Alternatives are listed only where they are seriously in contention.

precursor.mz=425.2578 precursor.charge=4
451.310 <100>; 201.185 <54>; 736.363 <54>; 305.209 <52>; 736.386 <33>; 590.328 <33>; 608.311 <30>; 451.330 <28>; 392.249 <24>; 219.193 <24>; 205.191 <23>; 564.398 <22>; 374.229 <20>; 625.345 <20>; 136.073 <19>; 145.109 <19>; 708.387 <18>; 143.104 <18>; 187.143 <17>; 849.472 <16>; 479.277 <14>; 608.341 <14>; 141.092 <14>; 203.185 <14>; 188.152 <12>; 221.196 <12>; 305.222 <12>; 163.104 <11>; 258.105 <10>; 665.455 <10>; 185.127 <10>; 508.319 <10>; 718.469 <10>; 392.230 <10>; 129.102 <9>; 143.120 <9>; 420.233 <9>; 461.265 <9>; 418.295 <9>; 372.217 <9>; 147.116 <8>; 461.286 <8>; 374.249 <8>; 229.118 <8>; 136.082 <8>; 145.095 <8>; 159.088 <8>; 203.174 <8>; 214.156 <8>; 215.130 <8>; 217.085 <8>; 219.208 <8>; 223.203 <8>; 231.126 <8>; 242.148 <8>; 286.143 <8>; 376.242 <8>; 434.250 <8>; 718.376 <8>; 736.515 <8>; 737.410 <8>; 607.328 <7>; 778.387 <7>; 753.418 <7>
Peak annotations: y1 = 451.310, b4 = 736.386, b3 = 608.311, b1 = 392.249, y2 = 564.398, a4 = 708.387, b5 = 849.472, b2 = 479.277, y3 = 665.455, y4-18 = 718.469, b2-18 = 461.265, b4-18 = 718.376
Peptide call: [iTRAQ8plex]-SSEQILATLK[iTRAQ8plex] [confident, 99%]
Modifications: an iTRAQ 8-plex tag on the N-terminus and an iTRAQ 8-plex tag on K10; Intensity explained: 29%; Bonds covered: 8 of 9; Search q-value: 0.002; Order not fixed by the main ion series: L6-A7

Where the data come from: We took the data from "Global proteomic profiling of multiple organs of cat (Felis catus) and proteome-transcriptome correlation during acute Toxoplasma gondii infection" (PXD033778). The biological material was derived from Felis catus. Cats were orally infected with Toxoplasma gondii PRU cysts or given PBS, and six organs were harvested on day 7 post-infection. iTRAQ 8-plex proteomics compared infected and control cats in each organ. The proteins were cleaved with trypsin. The measurements were made on TripleTOF 5600.